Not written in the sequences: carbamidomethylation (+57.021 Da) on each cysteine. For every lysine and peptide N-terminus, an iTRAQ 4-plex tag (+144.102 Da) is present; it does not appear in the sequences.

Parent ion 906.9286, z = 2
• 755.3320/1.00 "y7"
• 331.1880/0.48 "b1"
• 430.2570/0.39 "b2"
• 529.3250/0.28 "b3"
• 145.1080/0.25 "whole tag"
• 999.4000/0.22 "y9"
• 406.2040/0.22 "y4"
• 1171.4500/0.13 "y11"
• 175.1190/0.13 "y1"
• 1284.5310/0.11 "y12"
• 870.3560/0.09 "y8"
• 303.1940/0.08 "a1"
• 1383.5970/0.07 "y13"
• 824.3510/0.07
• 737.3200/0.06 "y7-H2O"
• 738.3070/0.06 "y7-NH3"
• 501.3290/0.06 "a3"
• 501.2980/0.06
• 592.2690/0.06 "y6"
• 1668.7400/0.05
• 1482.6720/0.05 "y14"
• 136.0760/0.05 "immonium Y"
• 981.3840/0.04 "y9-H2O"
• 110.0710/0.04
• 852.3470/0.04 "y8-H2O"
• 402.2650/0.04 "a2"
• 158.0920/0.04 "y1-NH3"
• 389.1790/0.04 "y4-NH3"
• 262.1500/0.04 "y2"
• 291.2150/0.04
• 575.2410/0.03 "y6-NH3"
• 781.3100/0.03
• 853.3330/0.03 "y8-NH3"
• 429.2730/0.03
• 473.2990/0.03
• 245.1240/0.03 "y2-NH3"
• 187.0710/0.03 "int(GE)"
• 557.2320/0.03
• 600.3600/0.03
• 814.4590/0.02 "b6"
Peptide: WVVIGDEN(+0.98)YGEGSSR (prob. 0.99)
Elemental formula: C76[13C]3H117N20[15N]O28
Theoretical neutral mass: 1811.8448 Da
Mass error: -1.2 ppm
Share of listed intensity explained: 91%
Bonds covered: 11 of 14
Order not shown by the fragments: G5-D6, G10-E11, G12-S13

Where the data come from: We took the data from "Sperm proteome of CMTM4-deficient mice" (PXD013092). Sample: Mus musculus. Sample details: material: sperm; itraq mix: Cmtm4 knockout and wild type. Digestion enzyme: trypsin. Measured on Q Exactive.